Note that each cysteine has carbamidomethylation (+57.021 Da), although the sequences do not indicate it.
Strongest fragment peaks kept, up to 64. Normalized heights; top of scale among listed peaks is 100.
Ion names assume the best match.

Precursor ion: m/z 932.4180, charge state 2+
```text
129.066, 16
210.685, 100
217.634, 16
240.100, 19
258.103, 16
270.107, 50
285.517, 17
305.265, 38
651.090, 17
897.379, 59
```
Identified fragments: [(897.379, "y_7"), (240.100, "b_2-H2O"), (270.107, "internal PGD")]
Candidates:
  QEPGDAQQIGQFCETR (about even, 60%)
Observed mass: 1862.821 Da

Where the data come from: The sample was sourced from Cupriavidus necator H16. Sample details: strain: Re2058/pCB113 (derived from H16); material: promoter pull-down eluate from crude protein extract; medium: mineral salts medium with canola oil and urea; treatment: promoter DNA pull-down. Cleaved with trypsin. MS used: Q Exactive HF. Peaks come from MaxQuant's processed lists, in which most multiply charged fragments are given as 1+.